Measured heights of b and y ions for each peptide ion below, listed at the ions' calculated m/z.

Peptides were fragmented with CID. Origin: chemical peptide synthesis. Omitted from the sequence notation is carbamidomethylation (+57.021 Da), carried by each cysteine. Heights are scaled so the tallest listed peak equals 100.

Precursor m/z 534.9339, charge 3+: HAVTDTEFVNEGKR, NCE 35
175.119 : 4% <y1>
180.621 : 3% <y3^2+>
209.103 : 17% <b2>
302.164 : 6% <y5^2+>
303.214 : 1% <y2>
308.172 : 4% <b3>
351.698 : 10% <y6^2+>
360.235 : 13% <y3>
377.672 : 2% <b7^2+>
409.219 : 1% <b4>
425.233 : 37% <y7^2+>
451.206 : 4% <b8^2+>
489.278 : 13% <y4>
500.740 : 2% <b9^2+>
524.246 : 15% <b5>
540.278 : 2% <y9^2+>
597.791 : 4% <y10^2+>
603.321 : 55% <y5>
622.283 : 4% <b11^2+>
625.294 : 7% <b6>
648.315 : 32% <y11^2+>
650.794 : 1% <b12^2+>
697.849 : 100% <y12^2+>
702.389 : 27% <y6>
733.368 : 66% <y13^2+>
754.337 : 48% <b7>
849.458 : 17% <y7>
901.405 : 24% <b8>
978.500 : 2% <y8>
1000.473 : 5% <b9>

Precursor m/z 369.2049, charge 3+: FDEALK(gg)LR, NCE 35
175.119 : 18% <y1>
263.103 : 41% <b2>
265.674 : 54% <y3^2+>
288.203 : 100% <y2>
322.216 : 39% <y4^2+>
357.735 : 30% <y5^2+>
392.145 : 10% <b3>
409.706 : 13% <b6^2+>
422.256 : 31% <y6^2+>
463.182 : 29% <b4>
466.248 : 2% <b7^2+>
479.769 : 42% <y7^2+>
530.341 : 41% <y3>
576.266 : 18% <b5>
643.425 : 5% <y4>
714.462 : 5% <y5>
818.404 : 1% <b6>

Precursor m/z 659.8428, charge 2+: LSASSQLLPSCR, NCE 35
422.182 : 2% <y3>
519.234 : 100% <y4>
559.785 : 3% <y10^2+>
574.283 : 4% <b6>
603.301 : 1% <y11^2+>
632.318 : 22% <y5>
687.367 : 8% <b7>
745.403 : 9% <y6>
800.451 : 29% <b8>
873.461 : 3% <y7>
897.504 : 1% <b9>
960.493 : 3% <y8>
1047.525 : 2% <y9>

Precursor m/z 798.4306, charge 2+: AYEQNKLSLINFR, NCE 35
235.108 : 2% <b2>
322.187 : 11% <y2>
364.150 : 4% <b3>
367.677 : 1% <b6^2+>
375.219 : 2% <y6^2+>
436.230 : 69% <y3>
492.209 : 6% <b4>
495.808 : 3% <y8^2+>
524.277 : 1% <b9^2+>
549.314 : 59% <y4>
552.830 : 4% <y9^2+>
580.819 : 2% <b10^2+>
606.252 : 3% <b5>
616.859 : 12% <y10^2+>
637.841 : 1% <b11^2+>
662.398 : 37% <y5>
681.380 : 13% <y11^2+>
711.375 : 1% <b12^2+>
734.347 : 35% <b6>
749.430 : 100% <y6>
762.912 : 12% <y12^2+>
847.431 : 38% <b7>
862.515 : 69% <y7>
934.463 : 13% <b8>
990.609 : 1% <y8>
1047.547 : 27% <b9>
1104.652 : 27% <y9>
1160.631 : 43% <b10>
1232.711 : 7% <y10>
1274.674 : 8% <b11>
1361.754 : 3% <y11>
1421.742 : 8% <b12>

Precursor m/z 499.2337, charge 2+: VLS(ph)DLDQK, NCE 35
147.113 : 1% <y1>
213.160 : 11% <b2>
275.171 : 10% <y2>
380.158 : 3% <b3>
390.198 : 6% <y3>
449.700 : 100% <y7^2+>
608.269 : 1% <b5>
618.309 : 5% <y5>
723.296 : 9% <b6>
785.308 : 35% <y6>
851.355 : 3% <b7>
898.392 : 4% <y7>

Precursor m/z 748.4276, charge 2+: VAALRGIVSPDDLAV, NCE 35
511.335 : 6% <b5>
597.828 : 16% <b12^2+>
627.856 : 3% <y12^2+>
629.314 : 31% <y6>
654.370 : 58% <b13^2+>
663.375 : 2% <y13^2+>
681.441 : 25% <b7>
689.888 : 100% <b14^2+>
698.893 : 6% <y14^2+>
716.346 : 72% <y7>
780.509 : 90% <b8>
815.415 : 11% <y8>
867.541 : 36% <b9>
964.594 : 2% <b10>
985.520 : 3% <y10>
1079.621 : 2% <b11>
1194.648 : 5% <b12>
1307.732 : 4% <b13>

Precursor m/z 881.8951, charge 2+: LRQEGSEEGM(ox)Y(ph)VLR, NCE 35
270.192 : 6% <b2>
288.203 : 1% <y2>
387.271 : 2% <y3>
398.251 : 5% <b3>
400.698 : 2% <b7^2+>
482.204 : 1% <y7^2+>
527.294 : 19% <b4>
546.725 : 1% <y8^2+>
567.248 : 2% <b10^2+>
584.315 : 7% <b5>
630.301 : 5% <y4>
671.347 : 6% <b6>
683.273 : 2% <y11^2+>
688.763 : 6% <b11^2+>
738.297 : 4% <b12^2+>
747.303 : 2% <y12^2+>
777.336 : 6% <y5>
794.839 : 14% <b13^2+>
800.390 : 100% <b7>
825.353 : 11% <y13^2+>
834.358 : 43% <y6>
929.432 : 37% <b8>
963.401 : 6% <y7>
986.454 : 3% <b9>
1092.443 : 3% <y8>
1133.489 : 2% <b10>
1179.475 : 3% <y9>
1236.497 : 17% <y10>
1365.539 : 2% <y11>
1376.519 : 2% <b11>
1475.587 : 4% <b12>
1588.671 : 9% <b13>